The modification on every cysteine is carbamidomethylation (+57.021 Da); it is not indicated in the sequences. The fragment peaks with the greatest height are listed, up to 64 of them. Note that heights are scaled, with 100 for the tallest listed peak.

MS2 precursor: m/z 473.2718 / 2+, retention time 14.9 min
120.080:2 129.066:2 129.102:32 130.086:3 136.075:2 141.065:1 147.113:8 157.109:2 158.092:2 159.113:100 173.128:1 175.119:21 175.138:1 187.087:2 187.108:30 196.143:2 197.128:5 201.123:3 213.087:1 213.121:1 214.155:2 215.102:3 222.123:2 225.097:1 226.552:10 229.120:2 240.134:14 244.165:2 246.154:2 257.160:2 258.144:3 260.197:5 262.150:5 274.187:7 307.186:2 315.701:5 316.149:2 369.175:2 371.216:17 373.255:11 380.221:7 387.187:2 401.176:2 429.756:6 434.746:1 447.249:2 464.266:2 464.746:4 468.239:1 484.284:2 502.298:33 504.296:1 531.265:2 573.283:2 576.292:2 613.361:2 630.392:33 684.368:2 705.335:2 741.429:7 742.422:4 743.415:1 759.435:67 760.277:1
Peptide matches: {"SVEKEVVR": "very strong, 99%"}
Molecular formula: C40H72N12O14 | Error: -0.1 ppm | Explained intensity: 76% | Bond coverage: 7 of 7 | Taxon: Fervidobacterium changbaicum | Neutral mass: 944.529 Da | Order taken from the database: none
Labelled peaks:
a2 159.113
y6 759.435
y4 502.298
y5 630.392
b2 187.108
y1 175.119
y6-H2O^2 371.216
int EK-H2O 240.134
y3 373.255
y6-H2O 741.429
y2 274.187
y6^2 380.221
y7^2 429.756
y5^2 315.701
int EK 258.144
int VE-CO 201.123
y1-NH3 158.092
y5-NH3 613.361
y5-NH3^2 307.186
int VE 229.120
int EKE-H2O 369.175
b3 316.149
y2-NH3 257.160
parent-H2O^2 464.266
y4-H2O 484.284
b5 573.283
y1-H2O 157.109
int EKE 387.187

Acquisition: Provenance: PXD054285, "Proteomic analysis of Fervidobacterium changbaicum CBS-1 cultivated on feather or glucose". Sample from Fervidobacterium changbaicum. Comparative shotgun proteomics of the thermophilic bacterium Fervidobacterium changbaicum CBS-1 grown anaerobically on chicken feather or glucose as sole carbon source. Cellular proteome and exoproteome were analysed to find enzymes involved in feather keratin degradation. Recorded for this sample: strain: CBS-1; genome: CP026721. The enzyme used for digestion was trypsin. For these measurements the instrument was Orbitrap Exploris 480.